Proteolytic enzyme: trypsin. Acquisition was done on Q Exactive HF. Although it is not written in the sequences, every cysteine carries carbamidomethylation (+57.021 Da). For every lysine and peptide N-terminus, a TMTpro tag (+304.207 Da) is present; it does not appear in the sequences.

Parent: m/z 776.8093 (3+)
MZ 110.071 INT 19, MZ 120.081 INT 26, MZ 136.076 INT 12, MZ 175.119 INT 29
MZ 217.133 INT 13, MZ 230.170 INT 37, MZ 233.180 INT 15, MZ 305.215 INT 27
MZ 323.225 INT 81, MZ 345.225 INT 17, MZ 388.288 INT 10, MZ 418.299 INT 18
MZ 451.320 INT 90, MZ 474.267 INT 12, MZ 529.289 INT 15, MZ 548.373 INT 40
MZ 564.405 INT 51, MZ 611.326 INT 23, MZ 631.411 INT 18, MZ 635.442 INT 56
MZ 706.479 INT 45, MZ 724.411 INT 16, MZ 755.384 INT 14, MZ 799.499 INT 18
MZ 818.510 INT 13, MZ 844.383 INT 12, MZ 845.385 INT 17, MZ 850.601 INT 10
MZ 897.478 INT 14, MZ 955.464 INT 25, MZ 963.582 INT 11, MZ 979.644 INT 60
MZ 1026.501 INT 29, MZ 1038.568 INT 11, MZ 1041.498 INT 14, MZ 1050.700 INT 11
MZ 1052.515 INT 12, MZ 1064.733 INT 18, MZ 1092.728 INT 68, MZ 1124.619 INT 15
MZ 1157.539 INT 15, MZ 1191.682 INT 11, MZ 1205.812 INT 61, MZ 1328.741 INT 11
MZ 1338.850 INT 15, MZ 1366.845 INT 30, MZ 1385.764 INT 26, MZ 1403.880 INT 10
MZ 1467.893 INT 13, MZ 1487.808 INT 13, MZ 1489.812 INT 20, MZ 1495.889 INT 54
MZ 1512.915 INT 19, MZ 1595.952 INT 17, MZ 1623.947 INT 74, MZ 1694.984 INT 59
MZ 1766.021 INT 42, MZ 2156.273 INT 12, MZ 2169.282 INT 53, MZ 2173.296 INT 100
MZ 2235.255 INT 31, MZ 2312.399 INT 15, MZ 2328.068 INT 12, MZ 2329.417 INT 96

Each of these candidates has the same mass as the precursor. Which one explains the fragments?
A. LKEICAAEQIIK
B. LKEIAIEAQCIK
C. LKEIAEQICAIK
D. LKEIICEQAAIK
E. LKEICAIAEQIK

LKEIICEQAAIK (D). Match counts for b and y ions: 6 for A, 6 for B, 7 for C, 10 for D and 6 for E.

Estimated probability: 99%
Annotation: whole tag at 305.215 | b1+ at 418.299 | y1+ at 451.320 | y2+ at 564.405 | y3+ at 635.442 | y4+ at 706.479 | b2+ at 850.601 | y6+ at 963.582 | b3+ at 979.644 | a4+ at 1064.733 | b4+ at 1092.728 | b5+ at 1205.812